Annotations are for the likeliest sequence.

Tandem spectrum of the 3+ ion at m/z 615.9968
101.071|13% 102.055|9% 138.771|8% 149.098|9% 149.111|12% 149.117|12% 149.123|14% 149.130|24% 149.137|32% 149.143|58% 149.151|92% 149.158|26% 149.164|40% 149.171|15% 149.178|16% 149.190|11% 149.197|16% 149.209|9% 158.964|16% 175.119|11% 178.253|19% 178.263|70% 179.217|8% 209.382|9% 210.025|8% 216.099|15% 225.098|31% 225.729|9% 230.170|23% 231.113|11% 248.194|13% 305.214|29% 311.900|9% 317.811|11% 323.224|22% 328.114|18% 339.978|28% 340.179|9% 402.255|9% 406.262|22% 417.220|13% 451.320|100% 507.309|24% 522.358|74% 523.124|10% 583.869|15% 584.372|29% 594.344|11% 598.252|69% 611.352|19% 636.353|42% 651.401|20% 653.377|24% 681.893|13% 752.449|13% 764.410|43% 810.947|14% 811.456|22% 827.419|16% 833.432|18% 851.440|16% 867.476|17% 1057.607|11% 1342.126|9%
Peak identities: 451.320 is y1+; 522.358 is y2+; 764.410 is b4+; 636.353 is b3+; 305.214 is tag ion; 507.309 is b2+; 406.262 is b1+; 651.401 is y3+; 833.432 is b5-H2O+; 867.476 is y5+; 851.440 is b5+; 752.449 is y4+; 101.071 is immonium Q; 102.055 is immonium E
Likeliest peptide: (tmtpro)-TTEQSQDTEAK(tmtpro), 99%
Molecular formula: C64[13C]14H130N16[15N]4O30
Source protein: Ras and Rab interactor 3 (Rin3, P59729)
Measured neutral mass: 1844.969 Da

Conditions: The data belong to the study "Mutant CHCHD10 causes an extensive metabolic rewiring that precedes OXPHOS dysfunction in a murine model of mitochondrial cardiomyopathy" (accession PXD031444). The sample originates from Mus musculus. Sample conditions: material: heart. The enzyme used for digestion was trypsin. Instrument: Orbitrap Fusion Lumos; fragmentation: HCD.